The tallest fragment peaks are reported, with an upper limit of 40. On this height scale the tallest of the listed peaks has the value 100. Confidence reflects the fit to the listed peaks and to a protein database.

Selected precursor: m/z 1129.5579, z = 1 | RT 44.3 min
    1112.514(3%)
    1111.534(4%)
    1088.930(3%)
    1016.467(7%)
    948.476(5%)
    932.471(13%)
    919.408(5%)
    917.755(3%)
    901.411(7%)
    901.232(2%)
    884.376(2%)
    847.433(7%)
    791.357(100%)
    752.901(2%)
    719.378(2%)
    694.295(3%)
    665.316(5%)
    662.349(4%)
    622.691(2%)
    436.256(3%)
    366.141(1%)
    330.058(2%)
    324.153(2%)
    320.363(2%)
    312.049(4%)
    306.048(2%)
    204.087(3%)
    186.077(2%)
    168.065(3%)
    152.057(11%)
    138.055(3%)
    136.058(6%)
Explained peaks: 694.295 = y6, 791.357 = y7, 919.408 = y8, 1016.467 = y9, 436.256 = b4, 662.349 = b6, 719.378 = b7, 847.433 = b8, 948.476 = b9, 901.411 = y8-H2O, 1111.534 = prec-H2O, 1112.514 = prec-NH3, 324.153 = internal-PPE
Best match: LPQPPEGQTY
P(correct): 99%
Modifications: none | Precursor mass error: +4.9 ppm | Explained intensity: 68% | Bonds covered: 8 of 9 | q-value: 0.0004

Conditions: Taxon: Homo sapiens. Sample conditions: strain: C1R.B*35:01; material: B-lymphoblastoid cells; genotype: transfected with HLA-B*35:01; treatment: uninfected; extract: HLA class I peptides immunopurified with W6/32 antibody; fraction: pool 2. The peptides were not produced by a protease digestion step. The data come from Q Exactive.